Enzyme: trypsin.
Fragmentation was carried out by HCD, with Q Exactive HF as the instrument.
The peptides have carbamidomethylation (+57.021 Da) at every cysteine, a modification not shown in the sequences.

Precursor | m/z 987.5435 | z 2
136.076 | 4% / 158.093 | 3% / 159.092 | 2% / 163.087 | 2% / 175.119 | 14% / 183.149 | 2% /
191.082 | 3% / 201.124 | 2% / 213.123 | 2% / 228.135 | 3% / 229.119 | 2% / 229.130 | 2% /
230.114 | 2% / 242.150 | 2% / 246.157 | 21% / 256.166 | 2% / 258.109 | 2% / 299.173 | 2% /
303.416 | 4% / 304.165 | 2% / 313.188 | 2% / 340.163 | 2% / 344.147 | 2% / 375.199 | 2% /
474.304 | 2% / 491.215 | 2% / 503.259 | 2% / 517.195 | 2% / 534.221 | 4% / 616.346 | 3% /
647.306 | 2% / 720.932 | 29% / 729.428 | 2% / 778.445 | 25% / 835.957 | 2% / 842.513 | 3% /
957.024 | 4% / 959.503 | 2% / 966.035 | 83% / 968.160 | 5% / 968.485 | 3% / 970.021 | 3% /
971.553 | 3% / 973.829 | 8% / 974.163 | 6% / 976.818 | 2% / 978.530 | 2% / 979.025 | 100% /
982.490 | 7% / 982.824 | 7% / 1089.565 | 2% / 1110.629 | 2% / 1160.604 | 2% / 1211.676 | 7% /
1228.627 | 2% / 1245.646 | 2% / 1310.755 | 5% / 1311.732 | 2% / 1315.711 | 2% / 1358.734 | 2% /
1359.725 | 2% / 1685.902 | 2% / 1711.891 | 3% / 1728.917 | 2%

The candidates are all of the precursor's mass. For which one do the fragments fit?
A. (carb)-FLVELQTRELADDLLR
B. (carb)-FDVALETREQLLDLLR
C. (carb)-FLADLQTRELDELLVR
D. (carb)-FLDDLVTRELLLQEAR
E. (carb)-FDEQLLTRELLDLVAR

Option D.

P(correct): 85%
Fragment ions: 175.119 (y1), 246.157 (y2), 375.199 (y3), 503.259 (y4), 616.346 (y5), 729.428 (y6), 842.513 (y7), 971.553 (y8), 720.932 (y12^2), 778.445 (y13^2), 835.957 (y14^2), 191.082 (b1), 304.165 (b2), 534.221 (b4), 647.306 (b5), 1245.646 (b10), 1358.734 (b11), 1728.917 (b14), 158.093 (y1-NH3), 229.130 (y2-NH3), 1110.629 (y9-NH3), 1211.676 (y10-NH3), 1310.755 (y11-NH3), 1228.627 (b10-NH3), 1711.891 (b14-NH3), 163.087 (a1), 978.530 (p-H2O^2), 979.025 (p-NH3^2), 201.124 (VT internal), 229.119 (LD internal), 230.114 (QE-CO internal), 242.150 (LQ internal), 258.109 (QE internal), 344.147 (LDD internal)